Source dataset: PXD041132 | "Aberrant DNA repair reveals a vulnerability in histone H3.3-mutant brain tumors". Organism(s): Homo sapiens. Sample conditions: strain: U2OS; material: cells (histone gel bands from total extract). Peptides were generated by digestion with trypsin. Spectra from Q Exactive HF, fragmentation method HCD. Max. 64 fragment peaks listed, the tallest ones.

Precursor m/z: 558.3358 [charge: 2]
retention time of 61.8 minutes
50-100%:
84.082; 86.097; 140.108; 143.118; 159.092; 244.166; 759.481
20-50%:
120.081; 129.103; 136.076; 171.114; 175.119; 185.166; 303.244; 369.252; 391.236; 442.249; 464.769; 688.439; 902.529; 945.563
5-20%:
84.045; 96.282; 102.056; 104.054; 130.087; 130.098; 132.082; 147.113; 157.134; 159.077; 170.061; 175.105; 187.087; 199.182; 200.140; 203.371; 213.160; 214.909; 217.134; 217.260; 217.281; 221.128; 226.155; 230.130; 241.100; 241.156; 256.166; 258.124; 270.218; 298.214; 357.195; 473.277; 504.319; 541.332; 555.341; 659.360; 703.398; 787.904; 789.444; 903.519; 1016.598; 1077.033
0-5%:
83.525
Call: VAWAK[Propionyl]LFPK
Estimated probability: 0.90
Calculated monoisotopic mass: 1114.6539 Da
Intensity explained: 67%
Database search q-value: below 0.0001
From protein: Mitogen-activated protein kinase 3 (MAPK3, P27361)
Taxon: Homo sapiens
Order taken from the database: none
Annotation:
L/I immonium 86.097
W immonium 159.092
y2 244.166
K-NH3 immonium 84.082
a2 143.118
y6 759.481
F immonium 120.081
y7-NH3++ 464.769
y7 945.563
y1-H2O 129.103
b2 171.114
y5 688.439
internal-WAK[Propionyl] 442.249
internal-AK[Propionyl]L 369.252
y3 391.236
y1 147.113
y8 1016.598
internal-AW 258.124
internal-AW-CO 230.130
y2-H2O 226.155
y4 504.319
internal-AK[Propionyl] 256.166
internal-K[Propionyl]L 298.214
y7++ 473.277
y1-NH3 130.087
b3 357.195
internal-K[Propionyl]L-CO 270.218